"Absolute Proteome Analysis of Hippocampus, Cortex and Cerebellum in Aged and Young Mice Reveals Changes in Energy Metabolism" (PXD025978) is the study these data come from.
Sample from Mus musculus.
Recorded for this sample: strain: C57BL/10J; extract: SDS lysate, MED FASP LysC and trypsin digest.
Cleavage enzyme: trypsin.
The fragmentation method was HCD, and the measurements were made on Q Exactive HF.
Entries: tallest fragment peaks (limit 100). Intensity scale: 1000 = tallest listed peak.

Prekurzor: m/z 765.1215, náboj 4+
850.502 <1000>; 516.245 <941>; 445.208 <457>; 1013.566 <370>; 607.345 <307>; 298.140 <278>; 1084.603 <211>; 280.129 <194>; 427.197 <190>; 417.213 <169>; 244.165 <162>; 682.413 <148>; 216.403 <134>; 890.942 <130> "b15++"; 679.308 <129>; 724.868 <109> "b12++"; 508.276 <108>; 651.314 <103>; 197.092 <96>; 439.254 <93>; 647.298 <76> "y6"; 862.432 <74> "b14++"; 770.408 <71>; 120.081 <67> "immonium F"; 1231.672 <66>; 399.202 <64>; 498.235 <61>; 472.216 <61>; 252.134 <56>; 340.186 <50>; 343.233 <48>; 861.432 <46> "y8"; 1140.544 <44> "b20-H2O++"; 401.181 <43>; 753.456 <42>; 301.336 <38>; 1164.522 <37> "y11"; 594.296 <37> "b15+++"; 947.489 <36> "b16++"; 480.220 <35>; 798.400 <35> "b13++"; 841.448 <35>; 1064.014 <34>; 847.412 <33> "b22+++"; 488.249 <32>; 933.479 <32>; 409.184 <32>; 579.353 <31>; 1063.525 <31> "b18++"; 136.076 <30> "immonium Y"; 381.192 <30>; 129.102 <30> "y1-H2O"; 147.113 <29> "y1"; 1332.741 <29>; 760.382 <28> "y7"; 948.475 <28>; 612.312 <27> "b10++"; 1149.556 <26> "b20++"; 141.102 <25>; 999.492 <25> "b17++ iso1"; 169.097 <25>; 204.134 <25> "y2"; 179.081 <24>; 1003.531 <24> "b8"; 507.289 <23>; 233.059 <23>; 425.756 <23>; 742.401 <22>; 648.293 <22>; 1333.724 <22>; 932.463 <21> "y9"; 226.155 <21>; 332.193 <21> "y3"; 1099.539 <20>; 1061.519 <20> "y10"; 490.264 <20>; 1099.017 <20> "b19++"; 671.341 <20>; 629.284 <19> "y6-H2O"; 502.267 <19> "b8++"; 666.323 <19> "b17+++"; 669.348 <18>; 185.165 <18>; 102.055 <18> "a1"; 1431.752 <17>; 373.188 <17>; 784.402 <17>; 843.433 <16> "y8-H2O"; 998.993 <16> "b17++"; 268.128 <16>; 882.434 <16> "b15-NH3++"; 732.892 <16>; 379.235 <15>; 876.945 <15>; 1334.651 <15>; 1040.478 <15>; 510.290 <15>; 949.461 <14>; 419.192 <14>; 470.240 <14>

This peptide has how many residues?
27 amino acid residues.

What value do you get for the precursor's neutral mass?
3056.457 Da, where the mass equals 4 times (m/z − 1.00728).

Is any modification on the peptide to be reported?
The answer is no.

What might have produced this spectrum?
ELRLRGYDYGPQFQGICEATLEGEQGK
P(correct): 0.99